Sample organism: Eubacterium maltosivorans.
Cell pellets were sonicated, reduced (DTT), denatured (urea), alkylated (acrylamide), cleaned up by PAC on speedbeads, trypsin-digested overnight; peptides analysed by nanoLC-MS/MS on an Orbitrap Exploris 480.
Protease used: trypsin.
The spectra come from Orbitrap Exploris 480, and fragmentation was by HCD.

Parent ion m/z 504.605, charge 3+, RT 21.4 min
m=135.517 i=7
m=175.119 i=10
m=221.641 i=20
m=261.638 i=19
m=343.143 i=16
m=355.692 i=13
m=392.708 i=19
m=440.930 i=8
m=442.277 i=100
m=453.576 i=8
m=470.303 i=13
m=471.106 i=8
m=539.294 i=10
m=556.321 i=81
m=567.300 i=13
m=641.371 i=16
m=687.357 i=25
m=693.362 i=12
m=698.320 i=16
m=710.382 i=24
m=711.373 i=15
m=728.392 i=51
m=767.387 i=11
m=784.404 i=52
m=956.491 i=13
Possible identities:
* KLDINGSPMNPVAR (confidence 99%)
Chemical formula: C64H110N20O20S; Matched intensity: 84%; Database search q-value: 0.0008; Protein match: V-type ATP synthase beta chain (atpB, A0A4P9C4Y7); Species: Eubacterium maltosivorans; Residues the ladder does not order: K1-I4, N5-G6, P11-A13
Labelled peaks: y1 (175.119); y4^2+ (221.641); int(PMN) (343.143); b7-18^2+ (355.692); y7^2+ (392.708); y4 (442.277); b4 (470.303); y5-17 (539.294); y5 (556.321); b6 (641.371); y6 (687.357); b7-18 (710.382); b7-17 (711.373); b7 (728.392); y7-17 (767.387); y7 (784.404); b9 (956.491)